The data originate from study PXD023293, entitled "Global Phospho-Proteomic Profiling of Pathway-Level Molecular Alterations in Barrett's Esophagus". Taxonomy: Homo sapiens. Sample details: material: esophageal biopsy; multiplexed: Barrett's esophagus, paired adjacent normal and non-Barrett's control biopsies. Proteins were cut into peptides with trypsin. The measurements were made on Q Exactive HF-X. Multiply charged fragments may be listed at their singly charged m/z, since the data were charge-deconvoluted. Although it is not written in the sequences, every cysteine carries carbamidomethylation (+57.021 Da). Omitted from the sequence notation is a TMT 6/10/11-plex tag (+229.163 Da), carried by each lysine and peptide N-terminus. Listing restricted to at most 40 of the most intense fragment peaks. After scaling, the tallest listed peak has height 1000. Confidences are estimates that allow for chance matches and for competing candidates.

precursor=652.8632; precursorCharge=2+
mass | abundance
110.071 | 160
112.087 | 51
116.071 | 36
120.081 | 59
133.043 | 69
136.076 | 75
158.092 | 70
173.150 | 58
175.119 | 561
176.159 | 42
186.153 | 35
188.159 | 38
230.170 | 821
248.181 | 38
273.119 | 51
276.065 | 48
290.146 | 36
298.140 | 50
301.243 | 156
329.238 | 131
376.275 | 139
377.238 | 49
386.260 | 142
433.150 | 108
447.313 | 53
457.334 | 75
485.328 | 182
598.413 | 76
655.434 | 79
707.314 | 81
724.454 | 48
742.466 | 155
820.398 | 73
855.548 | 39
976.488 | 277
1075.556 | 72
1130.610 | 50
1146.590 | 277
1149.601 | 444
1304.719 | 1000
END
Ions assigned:
175.12  y1 +R
290.15  y2 +D
707.31  y6
820.40  y7 +I
976.49  y9 +GV
329.24  b1 +V
386.26  b2 +G
485.33  b3 +V
598.41  b4 +I
655.43  b5 +G
742.47  b6 +S
855.55  b7 +I
1130.61  b9 +CD
158.09  y1-NH3
273.12  y2-NH3
433.15  y3-NH3
724.45  b6-H2O
301.24  a1
457.33  a3
1304.72  parent
112.09  imm R-NH3
133.04  imm C(cam)
230.17  whole tag
Suggested sequence: VGVIGSICDR - 0.99
Calculated mass: 1303.7121 Da | Mass error: -0.2 ppm | Cleavages seen: 9 of 9 | Neutral mass: 1303.712 Da